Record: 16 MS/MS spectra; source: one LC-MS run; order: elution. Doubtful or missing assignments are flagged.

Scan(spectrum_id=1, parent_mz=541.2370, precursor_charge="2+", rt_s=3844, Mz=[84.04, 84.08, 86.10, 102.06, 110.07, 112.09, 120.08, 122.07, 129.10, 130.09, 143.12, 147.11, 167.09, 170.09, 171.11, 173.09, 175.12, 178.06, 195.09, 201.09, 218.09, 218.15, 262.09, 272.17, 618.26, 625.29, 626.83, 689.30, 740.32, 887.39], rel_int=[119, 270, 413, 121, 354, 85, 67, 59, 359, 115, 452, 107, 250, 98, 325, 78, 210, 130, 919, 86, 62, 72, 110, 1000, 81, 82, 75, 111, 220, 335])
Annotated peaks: 175.12 (y1), 625.29 (y5), 740.32 (y6), 887.39 (y7), 195.09 (b2), 167.09 (a2), 110.07 (immonium H), 112.09 (immonium R-NH3), 120.08 (immonium F)
First choice: GHFDDYTAR
Reliability: strong
Theoretical neutral mass: 1080.4625 Da
Species: Caenorhabditis elegans

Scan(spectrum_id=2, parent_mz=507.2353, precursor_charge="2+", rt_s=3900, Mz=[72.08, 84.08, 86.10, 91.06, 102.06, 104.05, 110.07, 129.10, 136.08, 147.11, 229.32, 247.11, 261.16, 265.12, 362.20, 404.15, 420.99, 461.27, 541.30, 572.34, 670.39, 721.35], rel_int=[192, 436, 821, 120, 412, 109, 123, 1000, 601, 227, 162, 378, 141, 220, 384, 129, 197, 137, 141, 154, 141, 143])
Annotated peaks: 147.11 (y1), 261.16 (y2), 362.20 (y3), 461.27 (y4), 721.35 (y6), 129.10 (y1-H2O), 404.15 (b3-H2O), 102.06 (a1), 265.12 (a2), 72.08 (immonium V), 84.08 (immonium K-NH3), 104.05 (immonium M), 136.08 (immonium Y)
First choice: EYEMVTNK
Reliability: strong
Theoretical neutral mass: 1012.4535 Da
Species: Caenorhabditis elegans

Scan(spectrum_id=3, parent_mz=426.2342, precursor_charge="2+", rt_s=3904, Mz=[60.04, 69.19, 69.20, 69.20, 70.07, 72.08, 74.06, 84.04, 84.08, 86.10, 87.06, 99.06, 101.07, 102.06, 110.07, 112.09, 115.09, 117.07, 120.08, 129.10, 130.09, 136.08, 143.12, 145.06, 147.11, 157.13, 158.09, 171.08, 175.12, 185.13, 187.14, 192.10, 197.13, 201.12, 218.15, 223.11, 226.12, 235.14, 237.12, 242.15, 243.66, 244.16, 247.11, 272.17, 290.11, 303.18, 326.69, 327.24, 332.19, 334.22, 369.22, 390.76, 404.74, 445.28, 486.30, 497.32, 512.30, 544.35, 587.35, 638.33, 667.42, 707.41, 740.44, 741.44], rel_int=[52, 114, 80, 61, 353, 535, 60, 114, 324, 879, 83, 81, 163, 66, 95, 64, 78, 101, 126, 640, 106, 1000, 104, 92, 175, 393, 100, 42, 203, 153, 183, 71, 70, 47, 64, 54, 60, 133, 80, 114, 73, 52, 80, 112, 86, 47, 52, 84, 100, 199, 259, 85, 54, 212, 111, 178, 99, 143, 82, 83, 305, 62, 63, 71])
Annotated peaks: 147.11 (y1), 218.15 (y2), 332.19 (y3), 445.28 (y4), 544.35 (y5), 707.41 (y6), 145.06 (b2), 129.10 (y1-H2O), 130.09 (y1-NH3), 201.12 (y2-NH3), 290.11 (b3-H2O), 117.07 (a2), 60.04 (immonium S), 72.08 (immonium V), 84.08 (immonium K-NH3), 86.10 (immonium L/I), 87.06 (immonium N), 136.08 (immonium Y)
First choice: GSYVINAK
Reliability: strong
Theoretical neutral mass: 850.4549 Da
Species: Caenorhabditis elegans

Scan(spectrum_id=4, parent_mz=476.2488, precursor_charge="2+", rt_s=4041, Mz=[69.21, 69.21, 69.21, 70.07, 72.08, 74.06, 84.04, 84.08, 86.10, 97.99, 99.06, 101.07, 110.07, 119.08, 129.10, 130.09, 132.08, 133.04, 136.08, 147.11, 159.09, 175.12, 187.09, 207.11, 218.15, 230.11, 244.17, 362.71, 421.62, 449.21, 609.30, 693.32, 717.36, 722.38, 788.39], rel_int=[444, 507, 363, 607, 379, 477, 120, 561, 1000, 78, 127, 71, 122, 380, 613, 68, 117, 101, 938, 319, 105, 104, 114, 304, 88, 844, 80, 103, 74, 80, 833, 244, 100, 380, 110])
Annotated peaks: 175.12 (y1), 609.30 (y5), 722.38 (y6), 230.11 (b2), 74.06 (a1), 70.07 (immonium P), 84.04 (immonium Q-NH3), 86.10 (immonium L/I), 101.07 (immonium Q), 136.08 (immonium Y)
First choice: TQLPSYSR
Reliability: weak

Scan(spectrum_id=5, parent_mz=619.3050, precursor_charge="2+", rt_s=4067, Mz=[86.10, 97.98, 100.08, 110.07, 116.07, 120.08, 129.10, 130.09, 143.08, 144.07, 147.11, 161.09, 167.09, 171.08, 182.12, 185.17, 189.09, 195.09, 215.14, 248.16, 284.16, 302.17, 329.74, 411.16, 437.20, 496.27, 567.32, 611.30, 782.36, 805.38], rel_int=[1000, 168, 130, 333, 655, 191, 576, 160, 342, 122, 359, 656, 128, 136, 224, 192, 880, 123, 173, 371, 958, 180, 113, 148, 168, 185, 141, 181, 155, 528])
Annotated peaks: none made
First choice: unknown

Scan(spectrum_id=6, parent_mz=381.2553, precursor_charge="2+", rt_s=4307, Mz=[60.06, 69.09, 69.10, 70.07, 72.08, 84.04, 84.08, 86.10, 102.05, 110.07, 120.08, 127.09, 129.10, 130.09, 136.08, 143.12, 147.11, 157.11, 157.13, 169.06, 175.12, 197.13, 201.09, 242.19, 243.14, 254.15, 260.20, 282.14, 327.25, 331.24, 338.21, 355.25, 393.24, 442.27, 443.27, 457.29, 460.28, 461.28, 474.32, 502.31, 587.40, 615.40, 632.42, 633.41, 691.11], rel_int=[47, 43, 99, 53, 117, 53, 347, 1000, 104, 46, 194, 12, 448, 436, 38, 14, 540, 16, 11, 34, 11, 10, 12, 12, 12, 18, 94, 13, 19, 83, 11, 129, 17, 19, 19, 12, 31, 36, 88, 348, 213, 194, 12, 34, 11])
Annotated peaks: none made
First choice: no reliable match

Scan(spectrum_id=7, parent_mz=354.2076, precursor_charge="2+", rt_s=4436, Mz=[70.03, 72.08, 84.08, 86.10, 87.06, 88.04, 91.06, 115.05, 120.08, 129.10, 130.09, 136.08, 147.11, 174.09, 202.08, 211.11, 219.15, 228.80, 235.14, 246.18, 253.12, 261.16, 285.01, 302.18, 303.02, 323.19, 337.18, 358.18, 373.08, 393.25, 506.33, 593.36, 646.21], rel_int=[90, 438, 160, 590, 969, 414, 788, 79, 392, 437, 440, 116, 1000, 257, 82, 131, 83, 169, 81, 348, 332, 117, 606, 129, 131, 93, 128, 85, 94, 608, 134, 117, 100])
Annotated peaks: none made
First choice: unassigned

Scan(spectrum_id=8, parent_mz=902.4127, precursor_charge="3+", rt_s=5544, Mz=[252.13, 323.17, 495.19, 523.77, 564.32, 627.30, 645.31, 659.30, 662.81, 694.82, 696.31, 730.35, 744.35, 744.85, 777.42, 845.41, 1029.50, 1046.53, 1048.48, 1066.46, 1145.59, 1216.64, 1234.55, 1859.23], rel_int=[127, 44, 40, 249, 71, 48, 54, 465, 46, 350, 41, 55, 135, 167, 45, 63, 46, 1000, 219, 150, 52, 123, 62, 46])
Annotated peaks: none made
First choice: no peptide assigned

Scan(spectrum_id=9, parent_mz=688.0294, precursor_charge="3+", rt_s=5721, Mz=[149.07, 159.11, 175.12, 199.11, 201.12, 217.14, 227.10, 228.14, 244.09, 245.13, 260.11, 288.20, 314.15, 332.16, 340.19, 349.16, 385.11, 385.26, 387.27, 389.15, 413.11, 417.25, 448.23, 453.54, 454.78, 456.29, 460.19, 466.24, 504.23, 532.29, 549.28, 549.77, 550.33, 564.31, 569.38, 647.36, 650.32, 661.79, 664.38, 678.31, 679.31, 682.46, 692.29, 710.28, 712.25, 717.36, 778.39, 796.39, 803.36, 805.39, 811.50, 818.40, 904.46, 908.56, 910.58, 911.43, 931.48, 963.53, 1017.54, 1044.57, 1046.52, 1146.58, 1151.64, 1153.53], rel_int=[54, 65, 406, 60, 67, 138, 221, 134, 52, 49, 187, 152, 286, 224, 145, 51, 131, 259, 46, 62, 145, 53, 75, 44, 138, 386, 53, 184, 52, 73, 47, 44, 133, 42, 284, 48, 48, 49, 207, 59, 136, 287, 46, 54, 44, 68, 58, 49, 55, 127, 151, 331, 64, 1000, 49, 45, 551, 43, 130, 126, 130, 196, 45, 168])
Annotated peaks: none made
First choice: no reliable match
Several fragments fit a peptide of similar m/z: GAHTVTTQNNEPELLAPLR (3+), giving 175.12 (y1), 288.20 (y2), 385.26 (y3), 456.29 (y4), 466.24 (b5), 569.38 (y5), 682.46 (y6), 796.39 (b8), 811.50 (y7), 908.56 (y8), 1151.64 (y10), 1153.53 (b11)

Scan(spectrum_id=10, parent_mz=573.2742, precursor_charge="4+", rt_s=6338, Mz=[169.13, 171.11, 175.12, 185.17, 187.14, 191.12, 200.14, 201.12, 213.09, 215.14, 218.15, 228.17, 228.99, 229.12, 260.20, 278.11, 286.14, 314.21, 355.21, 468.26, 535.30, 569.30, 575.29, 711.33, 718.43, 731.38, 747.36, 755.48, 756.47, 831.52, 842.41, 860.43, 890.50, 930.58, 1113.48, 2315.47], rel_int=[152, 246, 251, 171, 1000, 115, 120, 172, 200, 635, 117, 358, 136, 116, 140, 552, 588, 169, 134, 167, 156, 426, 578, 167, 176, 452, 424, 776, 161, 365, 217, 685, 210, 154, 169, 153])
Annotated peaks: 355.21 (y3), 575.29 (y5), 731.38 (y7), 860.43 (y8), 1113.48 (b10), 842.41 (y8-H2O), 286.14 (int(VEG))
First choice: NDNVPHMYAAFAVEGVGYAHK
Reliability: strong
Theoretical neutral mass: 2289.0637 Da
Species: Caenorhabditis elegans

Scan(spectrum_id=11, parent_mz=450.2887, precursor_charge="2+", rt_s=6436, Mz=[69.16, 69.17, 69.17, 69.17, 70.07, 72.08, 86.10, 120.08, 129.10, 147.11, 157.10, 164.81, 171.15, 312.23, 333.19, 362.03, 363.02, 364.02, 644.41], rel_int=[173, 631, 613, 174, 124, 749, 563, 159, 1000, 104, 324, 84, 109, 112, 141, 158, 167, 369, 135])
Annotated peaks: 147.11 (y1), 333.19 (y2), 644.41 (y5), 157.10 (b2), 129.10 (a2), 312.23 (int(VVL)), 72.08 (immonium V), 86.10 (immonium L/I)
First choice: GVVVLVWK
Reliability: moderate

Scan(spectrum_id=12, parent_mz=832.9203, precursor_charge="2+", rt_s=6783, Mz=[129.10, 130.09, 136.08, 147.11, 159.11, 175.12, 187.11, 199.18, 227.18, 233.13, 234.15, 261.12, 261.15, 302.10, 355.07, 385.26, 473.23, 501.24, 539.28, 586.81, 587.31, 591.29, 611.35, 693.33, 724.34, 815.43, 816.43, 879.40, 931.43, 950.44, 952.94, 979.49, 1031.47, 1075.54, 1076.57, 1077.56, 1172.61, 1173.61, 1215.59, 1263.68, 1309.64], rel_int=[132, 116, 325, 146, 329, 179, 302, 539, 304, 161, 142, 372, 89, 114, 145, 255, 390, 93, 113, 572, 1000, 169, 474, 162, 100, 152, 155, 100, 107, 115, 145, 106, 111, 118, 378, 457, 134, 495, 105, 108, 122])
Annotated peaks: none made
First choice: no reliable match

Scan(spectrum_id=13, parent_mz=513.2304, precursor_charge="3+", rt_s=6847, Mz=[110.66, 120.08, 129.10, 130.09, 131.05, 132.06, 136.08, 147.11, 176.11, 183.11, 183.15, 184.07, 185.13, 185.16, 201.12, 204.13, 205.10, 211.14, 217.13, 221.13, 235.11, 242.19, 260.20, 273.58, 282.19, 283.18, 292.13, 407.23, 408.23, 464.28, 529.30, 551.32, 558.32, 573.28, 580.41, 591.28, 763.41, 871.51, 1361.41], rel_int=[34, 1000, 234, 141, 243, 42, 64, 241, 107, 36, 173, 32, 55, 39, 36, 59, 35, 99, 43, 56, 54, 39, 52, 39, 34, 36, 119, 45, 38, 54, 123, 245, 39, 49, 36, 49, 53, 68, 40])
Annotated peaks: none made
First choice: not identified

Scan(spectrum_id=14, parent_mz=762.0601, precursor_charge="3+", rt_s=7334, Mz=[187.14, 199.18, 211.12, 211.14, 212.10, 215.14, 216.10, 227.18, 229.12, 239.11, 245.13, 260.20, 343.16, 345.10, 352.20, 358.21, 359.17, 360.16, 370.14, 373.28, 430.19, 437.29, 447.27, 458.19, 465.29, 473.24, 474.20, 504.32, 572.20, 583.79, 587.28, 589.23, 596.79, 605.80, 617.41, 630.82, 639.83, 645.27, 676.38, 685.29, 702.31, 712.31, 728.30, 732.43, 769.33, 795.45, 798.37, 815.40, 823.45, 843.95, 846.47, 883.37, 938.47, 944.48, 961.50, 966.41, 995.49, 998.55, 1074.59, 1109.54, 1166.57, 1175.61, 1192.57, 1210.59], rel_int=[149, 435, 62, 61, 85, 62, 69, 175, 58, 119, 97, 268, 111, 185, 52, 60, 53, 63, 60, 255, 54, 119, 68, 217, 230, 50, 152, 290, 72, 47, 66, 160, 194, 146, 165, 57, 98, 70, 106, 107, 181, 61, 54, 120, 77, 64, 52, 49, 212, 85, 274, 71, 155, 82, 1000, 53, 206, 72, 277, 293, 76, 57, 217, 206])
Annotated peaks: 260.20 (y2), 373.28 (y3), 187.14 (y3^2), 504.32 (y4), 617.41 (y5), 732.43 (y6), 846.47 (y7), 961.50 (y8), 1074.59 (y9), 227.18 (b2), 465.29 (b4), 676.38 (b6), 823.45 (b7), 944.48 (y8-NH3), 447.27 (b4-H2O), 1192.57 (b11-NH3), 596.79 (b11-NH3^2), 199.18 (a2), 437.29 (a4), 211.12 (int(TH-CO)), 212.10 (int(PN)), 215.14 (int(IT)), 216.10 (int(NT)), 229.12 (int(LD)), 239.11 (int(TH)), 245.13 (int(IM)), 343.16 (int(LDN)), 345.10 (int(DND)), 352.20 (int(ITH)), 358.21 (int(IML)), 359.17 (int(PNF)), 360.16 (int(DIM)), 458.19 (int(LDND)), 473.24 (int(DIML)), 474.20 (int(NDIM))
First choice: IITHPNFNGNTLDNDIMLIK selected as M+1
Reliability: strong
Theoretical neutral mass: 2282.1729 Da

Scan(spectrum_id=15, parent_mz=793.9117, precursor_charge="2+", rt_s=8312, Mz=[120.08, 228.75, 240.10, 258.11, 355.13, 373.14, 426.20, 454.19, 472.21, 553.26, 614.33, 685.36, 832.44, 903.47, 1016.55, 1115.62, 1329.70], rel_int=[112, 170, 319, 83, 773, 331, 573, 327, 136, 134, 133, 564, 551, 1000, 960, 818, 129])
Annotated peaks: none made
First choice: unassigned

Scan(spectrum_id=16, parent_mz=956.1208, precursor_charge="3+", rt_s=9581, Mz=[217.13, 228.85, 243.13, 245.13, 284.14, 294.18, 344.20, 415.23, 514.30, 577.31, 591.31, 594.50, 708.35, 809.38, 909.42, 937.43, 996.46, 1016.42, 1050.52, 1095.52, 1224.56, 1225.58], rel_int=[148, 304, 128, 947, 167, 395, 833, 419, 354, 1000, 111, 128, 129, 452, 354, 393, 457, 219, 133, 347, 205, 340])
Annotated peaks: none made
First choice: no reliable match

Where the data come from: Organism of origin: Caenorhabditis elegans. The study asks how C. elegans encodes a learned salt concentration, and seeks neuronal targets of the kinase PKC-1. Neuron-specific proteins were biotinylated by pan-neuronal TurboID and enriched with streptavidin. Total and phosphopeptide profiles were then compared between pkc-1 loss-of-function mutants and worms expressing gain-of-function pkc-1 pan-neuronally, in triplicate. Experimental condition: material: whole animals, neuronal proteins labelled by TurboID; genotype: pan-neuronal pkc-1(A160E) gain of function; pan-neuronal TurboID; time: young adult; extract: streptavidin-enriched proteins, total peptides. Cleavage enzyme: trypsin. Acquisition details: instrument Q Exactive HF, fragmentation HCD.